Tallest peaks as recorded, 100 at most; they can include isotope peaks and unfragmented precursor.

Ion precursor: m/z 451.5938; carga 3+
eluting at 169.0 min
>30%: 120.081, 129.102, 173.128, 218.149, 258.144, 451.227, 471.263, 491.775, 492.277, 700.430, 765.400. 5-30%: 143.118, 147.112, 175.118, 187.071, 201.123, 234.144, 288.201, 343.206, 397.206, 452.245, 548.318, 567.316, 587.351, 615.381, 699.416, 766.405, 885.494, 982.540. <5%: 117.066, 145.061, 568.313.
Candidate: SGLLPWLRPDAK
Estimated probability: 99%
Mods: none; Chemical formula: C63H101N17O16; Calculated monoisotopic mass: 1351.7612 Da; Matched intensity: 46%; Source protein: S-adenosylmethionine synthase (metK, Q88D60); Protein positions: 156-167; Precursor neutral mass: 1351.760 Da; Residues the ladder does not order: S1-G2, L7-D10
Fragment assignments:
y1 +K 147.112
y2 +A 218.149
y6 699.416
y7 +W 885.494
y8 +P 982.540
y8^2+ 491.775
y9^2+ +L 548.318
b2 +SG 145.061
b3 +L 258.144
y1-18 129.102
y2-17 201.123
a2 117.066
int PWLRPD 765.400
y8^2+ 13C 492.277
int PWLRPD 13C 766.405

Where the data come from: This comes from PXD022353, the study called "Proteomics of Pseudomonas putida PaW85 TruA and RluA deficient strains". The sample derives from Pseudomonas putida KT2440. Sample conditions: strain: PaW85 (KT2440 isogenic); material: whole cells; genotype: rluA deletion; medium: M9 glucose + casamino acids; time: mid-log phase. The sample was digested using trypsin. What were the spectra measured on? LTQ Orbitrap XL.